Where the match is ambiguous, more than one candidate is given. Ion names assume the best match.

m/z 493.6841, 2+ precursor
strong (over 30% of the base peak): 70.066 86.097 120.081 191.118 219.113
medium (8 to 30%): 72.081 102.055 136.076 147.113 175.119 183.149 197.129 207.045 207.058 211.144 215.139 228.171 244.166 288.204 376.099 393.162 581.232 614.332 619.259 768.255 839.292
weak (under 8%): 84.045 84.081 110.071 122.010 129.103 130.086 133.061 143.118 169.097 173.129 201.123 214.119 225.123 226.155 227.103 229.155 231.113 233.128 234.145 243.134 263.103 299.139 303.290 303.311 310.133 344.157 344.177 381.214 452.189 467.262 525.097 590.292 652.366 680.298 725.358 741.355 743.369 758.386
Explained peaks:
y1 +K 147.113
y2 +P 244.166
y3 +C[Methylthio] 393.162
y5 +PE 619.259
y5^2 310.133
y6 +C[Methylthio] 768.255
y7 +A 839.292
b2 +FA 219.113
y1-H2O 129.103
y1-NH3 130.086
y2-H2O 226.155
a2 191.118
PE internal 227.103
C[Methylthio]PE internal 376.099
C[Methylthio]PEC[Methylthio] internal 525.097
imm(P) 70.066
imm(E-H2O) 84.045
imm(K-NH3) 84.081
imm(E) 102.055
imm(F) 120.081
Likeliest peptide: FAC[Methylthio]PEC[Methylthio]PK
Estimated confidence: 99%
Also possible: none
Precursor mass error: +0.7 ppm
Explained intensity: 50%
Bonds covered: 6 of 7
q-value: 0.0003
Protein: Transcription factor Sp1 (Sp1, O89090)
Residues the ladder does not order: P4-E5

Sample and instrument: organism=Mus musculus. Recorded for this sample: strain: TSGFP trophoblast stem cell line; material: trophoblast stem cells; genotype: Tbl1x-3xFlag overexpression; treatment: PD0325901; dose: 3 µM; extract: anti-FLAG co-immunoprecipitation of nuclear extract, on-bead digest; method: Q Exactive HF. Proteins were proteolysed with trypsin. The spectra were recorded with HCD fragmentation.